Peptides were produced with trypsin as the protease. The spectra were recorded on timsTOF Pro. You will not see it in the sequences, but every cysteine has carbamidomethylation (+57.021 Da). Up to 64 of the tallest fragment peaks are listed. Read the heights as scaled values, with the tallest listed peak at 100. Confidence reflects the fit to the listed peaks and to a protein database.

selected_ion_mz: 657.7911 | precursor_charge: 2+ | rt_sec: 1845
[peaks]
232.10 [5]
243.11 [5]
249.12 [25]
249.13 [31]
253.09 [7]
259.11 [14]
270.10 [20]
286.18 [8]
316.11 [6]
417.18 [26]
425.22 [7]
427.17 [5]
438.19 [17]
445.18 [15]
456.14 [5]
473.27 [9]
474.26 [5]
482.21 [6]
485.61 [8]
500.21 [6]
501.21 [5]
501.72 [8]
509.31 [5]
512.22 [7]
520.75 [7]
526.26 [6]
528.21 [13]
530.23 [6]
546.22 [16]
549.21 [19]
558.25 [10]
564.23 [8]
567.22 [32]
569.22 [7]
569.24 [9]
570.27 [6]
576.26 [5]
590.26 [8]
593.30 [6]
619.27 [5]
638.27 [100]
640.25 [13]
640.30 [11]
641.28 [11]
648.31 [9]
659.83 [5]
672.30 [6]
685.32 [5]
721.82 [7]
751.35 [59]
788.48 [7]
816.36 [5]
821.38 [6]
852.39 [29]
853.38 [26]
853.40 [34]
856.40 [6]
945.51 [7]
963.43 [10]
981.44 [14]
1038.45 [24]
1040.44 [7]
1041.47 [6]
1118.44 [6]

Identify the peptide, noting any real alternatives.
EFGETIAECMK (0.99)

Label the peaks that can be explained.
y(3) 438.19 | y(4) 567.22 | y(5) 638.27 | y(6) 751.35 | y(7) 852.39 | y(8) 981.44 | y(9) 1038.45 | b(5) 564.23 | y(4)-H2O 549.21 | y(8)-H2O 963.43 | y(8)-H2O++ 482.21 | b(2)-H2O 259.11 | b(4)-H2O 445.18 | b(5)-H2O 546.22 | a(2) 249.12

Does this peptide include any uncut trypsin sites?
Missed cleavages: none.

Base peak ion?
Assignment for m/z 638.27: y(5), i.e. the last 5 residues (AECMK), charge 1+.

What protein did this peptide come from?
D-erythrulose 1-phosphate 3-epimerase (eryC, Q2YIQ3), residues 167 to 177.

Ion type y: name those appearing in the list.
y3, y4, y5, y6, y7, y8 and y9.